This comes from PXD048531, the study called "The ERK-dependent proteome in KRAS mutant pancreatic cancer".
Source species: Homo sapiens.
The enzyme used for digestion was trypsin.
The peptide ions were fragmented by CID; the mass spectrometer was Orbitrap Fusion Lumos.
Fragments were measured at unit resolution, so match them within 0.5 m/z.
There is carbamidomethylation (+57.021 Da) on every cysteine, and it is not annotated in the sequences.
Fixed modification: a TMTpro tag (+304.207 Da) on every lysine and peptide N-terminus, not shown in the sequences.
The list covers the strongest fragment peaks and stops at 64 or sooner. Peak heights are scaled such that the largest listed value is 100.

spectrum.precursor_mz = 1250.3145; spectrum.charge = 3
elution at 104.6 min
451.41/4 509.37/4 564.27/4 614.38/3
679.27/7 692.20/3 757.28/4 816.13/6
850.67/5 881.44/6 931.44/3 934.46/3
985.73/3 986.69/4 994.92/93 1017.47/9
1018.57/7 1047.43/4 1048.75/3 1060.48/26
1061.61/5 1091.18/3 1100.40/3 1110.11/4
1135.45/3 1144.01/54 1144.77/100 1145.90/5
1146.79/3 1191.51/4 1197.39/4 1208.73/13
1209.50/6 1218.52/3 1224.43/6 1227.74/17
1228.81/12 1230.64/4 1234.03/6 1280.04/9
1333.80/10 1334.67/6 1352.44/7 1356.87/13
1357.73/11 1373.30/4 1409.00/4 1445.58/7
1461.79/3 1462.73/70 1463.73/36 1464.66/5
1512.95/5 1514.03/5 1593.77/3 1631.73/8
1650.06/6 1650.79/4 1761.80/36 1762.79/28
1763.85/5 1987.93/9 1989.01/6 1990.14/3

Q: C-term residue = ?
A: Lysine, symbol K.

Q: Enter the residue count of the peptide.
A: 30 amino acid residues.

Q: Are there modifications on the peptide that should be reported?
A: Negative.

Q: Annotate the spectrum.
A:
- y1 +K, 451.41
- y2 +L, 564.27
- y6, 1017.47
- y6^2, 509.37
- y8 +PL, 1227.74
- y8^2, 614.38
- y9 +E, 1356.87
- y11 +GV, 1512.95
- y15, 1987.93
- y15^2, 994.92
- y16^2 +M, 1060.48
- y18^2 +PA, 1144.01
- y19^2 +E, 1208.73
- y21^2 +AA, 1280.04
- y24^2 +NGS, 1409.00
- b3 +EEE, 692.20
- b7, 1047.43
- b9 +GS, 1191.51
- b11 +AA, 1333.80
- b12 +E, 1462.73
- b15 +PAM, 1761.80
- b15^2, 881.44
- b12-NH3, 1445.58
- b19-H2O^2, 1110.11
- y6 13C, 1018.57
- y8 13C, 1228.81
- b11 13C, 1334.67
- y9 13C, 1357.73
- b12 13C, 1463.73
- y11 13C, 1514.03
- b15 13C, 1762.79
- y15 13C, 1989.01

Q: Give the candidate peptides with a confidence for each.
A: EEEGLANGSAAEPAMPNTYGVEPLPQEVLK, 99%